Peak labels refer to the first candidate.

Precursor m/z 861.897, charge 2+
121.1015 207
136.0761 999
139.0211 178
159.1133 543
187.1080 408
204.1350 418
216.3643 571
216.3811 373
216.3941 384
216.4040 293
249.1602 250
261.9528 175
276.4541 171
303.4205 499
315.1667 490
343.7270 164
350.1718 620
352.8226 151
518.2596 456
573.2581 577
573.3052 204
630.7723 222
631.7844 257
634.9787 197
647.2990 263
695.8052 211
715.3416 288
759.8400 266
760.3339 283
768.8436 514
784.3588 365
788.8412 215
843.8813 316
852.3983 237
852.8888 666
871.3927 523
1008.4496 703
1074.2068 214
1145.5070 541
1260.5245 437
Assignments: 136.08 is Imm-Y | 1008.45 is y9 | 852.89 is prec-H2O^2+ | 350.17 is b3 | 573.26 is y10^2+ | 159.11 is a2 | 1145.51 is y10 | 871.39 is y8 | 768.84 is y13^2+ | 315.17 is y3-H2O | 518.26 is y5 | 1260.52 is y11 | 204.14 is y2 | 187.11 is b2 | 784.36 is y7 | 715.34 is b6 | 760.33 is b13^2+ | 759.84 is y13-H2O^2+ | 647.30 is y6 | 631.78 is b11^2+ | 852.40 is b7 | 630.77 is y11^2+ | 788.84 is b14^2+ | 695.81 is b12^2+
Proposed peptide: SVYIDHHSHEGQEGK
Certainty: 99%
Modifications: none
Molecular formula: C73H107N23O26
Theoretical neutral mass: 1721.7758 Da
Matched intensity: 71%
Bonds covered: 13 of 14
From protein: Chlorite dismutase (cld, A0A0S4KKY5)
Precursor neutral mass: 1721.779 Da

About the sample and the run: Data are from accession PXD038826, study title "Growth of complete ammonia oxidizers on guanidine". Source species: Candidatus Nitrospira inopinata. The peptides come from proteins digested with trypsin. Precursors were fragmented using HCD; instrument: Q Exactive HF.